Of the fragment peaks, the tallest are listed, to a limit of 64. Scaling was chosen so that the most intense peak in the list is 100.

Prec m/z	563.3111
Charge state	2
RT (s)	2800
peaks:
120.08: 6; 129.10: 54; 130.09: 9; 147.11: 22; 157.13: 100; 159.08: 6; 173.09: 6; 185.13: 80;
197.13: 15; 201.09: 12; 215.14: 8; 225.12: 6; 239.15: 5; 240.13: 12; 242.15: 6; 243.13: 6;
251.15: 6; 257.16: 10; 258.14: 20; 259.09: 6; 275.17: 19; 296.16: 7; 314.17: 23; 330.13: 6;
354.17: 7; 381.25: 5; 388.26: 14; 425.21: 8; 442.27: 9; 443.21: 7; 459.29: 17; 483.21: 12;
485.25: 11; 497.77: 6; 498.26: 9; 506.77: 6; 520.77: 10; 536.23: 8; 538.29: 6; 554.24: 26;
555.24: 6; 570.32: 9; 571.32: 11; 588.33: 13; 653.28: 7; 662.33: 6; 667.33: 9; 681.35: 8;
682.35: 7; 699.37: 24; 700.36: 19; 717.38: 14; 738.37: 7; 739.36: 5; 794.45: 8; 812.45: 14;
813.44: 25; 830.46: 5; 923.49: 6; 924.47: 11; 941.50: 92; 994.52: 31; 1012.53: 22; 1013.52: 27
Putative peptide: LAELE[Dehydrated]EALQK [80%]; alternatively LAELEE[Dehydrated]ALQK [5%]
Protein match: Keratin, type II cytoskeletal 5 (KRT5, P13647)
Species: Homo sapiens
Precursor neutral mass: 1124.608 Da
Matched peaks, taking the likeliest candidate:
147.11  y1 +K
275.17  y2 +Q
388.26  y3 +L
459.29  y4 +A
588.33  y5 +E
699.37  y6 +E[Dehydrated]
812.45  y7 +L
941.50  y8 +E
1012.53  y9 +A
506.77  y9++
185.13  b2 +LA
314.17  b3 +E
538.29  b5 +LE[Dehydrated]
667.33  b6 +E
738.37  b7 +A
129.10  y1-H2O
130.09  y1-NH3
257.16  y2-H2O
258.14  y2-NH3
442.27  y4-NH3
570.32  y5-H2O
681.35  y6-H2O
682.35  y6-NH3
794.45  y7-H2O
923.49  y8-H2O
924.47  y8-NH3
994.52  y9-H2O
497.77  y9-H2O++
498.26  y9-NH3++
296.16  b3-H2O
157.13  a2
173.09  int(AE-CO)
197.13  int(LE[Dehydrated]-CO)
201.09  int(AE)
215.14  int(EL-CO)
225.12  int(LE[Dehydrated])
242.15  int(LQ)
243.13  int(EL)
354.17  int(ELE[Dehydrated])
425.21  int(AELE[Dehydrated])
483.21  int(ELE[Dehydrated]E)

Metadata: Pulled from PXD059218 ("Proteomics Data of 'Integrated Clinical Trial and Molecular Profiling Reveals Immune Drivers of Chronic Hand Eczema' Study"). Sample source (organism): Homo sapiens. The sample: material: skin. Digestion of the proteins employed trypsin. Fragmentation was carried out by HCD, with Orbitrap Exploris 480 as the instrument.